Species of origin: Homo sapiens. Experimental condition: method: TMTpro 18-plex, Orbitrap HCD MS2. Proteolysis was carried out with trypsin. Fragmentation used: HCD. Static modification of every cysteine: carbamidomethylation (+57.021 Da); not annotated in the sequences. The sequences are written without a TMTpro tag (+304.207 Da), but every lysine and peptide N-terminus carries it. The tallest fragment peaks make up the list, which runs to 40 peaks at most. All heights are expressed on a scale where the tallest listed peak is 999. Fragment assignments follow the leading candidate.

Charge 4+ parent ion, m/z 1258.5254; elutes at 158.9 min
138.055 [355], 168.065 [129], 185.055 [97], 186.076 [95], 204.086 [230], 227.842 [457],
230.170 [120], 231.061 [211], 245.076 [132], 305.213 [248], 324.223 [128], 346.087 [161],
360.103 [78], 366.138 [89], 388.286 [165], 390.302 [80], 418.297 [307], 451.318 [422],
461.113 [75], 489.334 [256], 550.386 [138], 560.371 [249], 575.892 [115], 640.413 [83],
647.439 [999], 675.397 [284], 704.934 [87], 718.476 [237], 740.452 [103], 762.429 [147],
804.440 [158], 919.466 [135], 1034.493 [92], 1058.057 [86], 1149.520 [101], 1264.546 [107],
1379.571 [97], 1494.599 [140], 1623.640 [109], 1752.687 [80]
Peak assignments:
451.318 y(1)
550.386 y(2)
647.439 y(3)
324.223 y(3)++
718.476 y(4)
575.892 y(5)++
640.413 y(6)++
704.934 y(7)++
740.452 y(8)++
1058.057 y(13)++
418.297 b(1)
489.334 b(2)
560.371 b(3)
675.397 b(4)
804.440 b(5)
919.466 b(6)
1034.493 b(7)
1149.520 b(8)
1264.546 b(9)
1379.571 b(10)
1494.599 b(11)
1623.640 b(12)
1752.687 b(13)
390.302 a(1)
231.061 internal-DD
245.076 internal-DE
346.087 internal-DDD
360.103 internal-DED
461.113 internal-DDDD
762.429 internal-AEEK
305.213 intact tag
Peptide: LAADEDDDDDDEEDDDEDDDDDDFDDEEAEEKAPVK (prob. 99%)
Mods: only the fixed ones | Elemental formula: C185[13C]21H303N41[15N]6O98 | Calculated mass: 5030.0698 Da | Precursor error: +0.5 ppm | Matched intensity: 76% | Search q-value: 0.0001 | Protein match: Nucleophosmin (NPM1, P06748)